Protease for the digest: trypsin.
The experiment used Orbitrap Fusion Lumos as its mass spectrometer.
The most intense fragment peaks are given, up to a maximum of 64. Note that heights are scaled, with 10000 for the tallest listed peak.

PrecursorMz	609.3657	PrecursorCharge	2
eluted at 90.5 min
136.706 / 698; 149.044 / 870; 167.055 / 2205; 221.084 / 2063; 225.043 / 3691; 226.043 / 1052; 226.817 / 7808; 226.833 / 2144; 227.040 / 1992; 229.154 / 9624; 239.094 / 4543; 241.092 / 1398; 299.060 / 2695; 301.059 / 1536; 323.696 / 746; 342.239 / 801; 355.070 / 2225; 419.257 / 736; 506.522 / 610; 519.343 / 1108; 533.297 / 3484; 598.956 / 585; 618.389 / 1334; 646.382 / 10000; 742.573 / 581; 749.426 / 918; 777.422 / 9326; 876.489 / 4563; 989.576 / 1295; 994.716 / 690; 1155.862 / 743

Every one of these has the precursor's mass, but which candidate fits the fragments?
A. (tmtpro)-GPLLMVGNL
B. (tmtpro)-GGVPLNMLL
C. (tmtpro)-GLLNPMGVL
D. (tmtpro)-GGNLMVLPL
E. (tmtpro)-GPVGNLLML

Pick D, (tmtpro)-GGNLMVLPL. b and y ion matches: 0 for A, 1 for B, 0 for C, 8 for D and 0 for E.

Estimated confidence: secure, 99%
Fragment matches:
m/z 229.154: y2
m/z 342.239: y3
m/z 419.257: b2
m/z 533.297: b3
m/z 618.389: a4
m/z 646.382: b4
m/z 749.426: a5
m/z 777.422: b5
m/z 876.489: b6
m/z 989.576: b7